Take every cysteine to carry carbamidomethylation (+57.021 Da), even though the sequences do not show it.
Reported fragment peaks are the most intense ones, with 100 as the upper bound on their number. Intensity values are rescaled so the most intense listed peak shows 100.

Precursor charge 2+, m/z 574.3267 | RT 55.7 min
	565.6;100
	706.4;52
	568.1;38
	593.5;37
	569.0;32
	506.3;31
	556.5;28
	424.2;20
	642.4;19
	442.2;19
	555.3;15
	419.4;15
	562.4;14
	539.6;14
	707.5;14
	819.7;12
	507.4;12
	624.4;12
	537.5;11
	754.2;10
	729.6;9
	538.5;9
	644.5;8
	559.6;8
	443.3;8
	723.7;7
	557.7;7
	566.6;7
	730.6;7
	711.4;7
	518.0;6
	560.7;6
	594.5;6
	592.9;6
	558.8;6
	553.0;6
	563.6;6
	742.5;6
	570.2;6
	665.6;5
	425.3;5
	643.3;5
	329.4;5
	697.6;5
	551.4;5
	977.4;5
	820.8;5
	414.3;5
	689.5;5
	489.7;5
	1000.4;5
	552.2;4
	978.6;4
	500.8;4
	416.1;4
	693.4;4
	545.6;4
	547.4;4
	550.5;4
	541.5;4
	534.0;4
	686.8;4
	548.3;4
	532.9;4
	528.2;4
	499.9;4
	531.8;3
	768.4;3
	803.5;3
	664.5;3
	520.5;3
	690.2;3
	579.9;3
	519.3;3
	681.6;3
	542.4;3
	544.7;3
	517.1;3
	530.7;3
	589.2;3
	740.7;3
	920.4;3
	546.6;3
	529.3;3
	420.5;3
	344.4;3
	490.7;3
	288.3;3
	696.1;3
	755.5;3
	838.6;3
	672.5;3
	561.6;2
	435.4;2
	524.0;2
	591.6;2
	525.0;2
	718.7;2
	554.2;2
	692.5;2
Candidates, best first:
1. GIGTIISSPFR (0.99)
Formula: C52H86N14O15
Error: -0.7 ppm
Backbone bonds with an ion: 5 of 10
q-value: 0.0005
Observed mass: 1146.639 Da
Order taken from the database: G1-T4, P9-R11
Matched peaks:
419.4	y3
420.5	y3 iso1
424.2	b5-H2O
425.3	b5-H2O iso1
442.2	b5
506.3	y4
507.4	y4 iso1
537.5	b6-H2O
555.3	b6
565.6	precursor-H2O²⁺
593.5	y5
594.5	y5 iso1
624.4	b7-H2O
642.4	b7
643.3	b7 iso1
706.4	y6
707.5	y6 iso1
711.4	b8-H2O
729.6	b8
819.7	y7
820.8	y7 iso1

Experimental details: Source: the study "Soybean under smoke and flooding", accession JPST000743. Conditions of this sample: organism: Glycine max. The digesting enzyme was trypsin. Spectrometer: LTQ Orbitrap. Expect fragment mass errors of up to 0.5 m/z.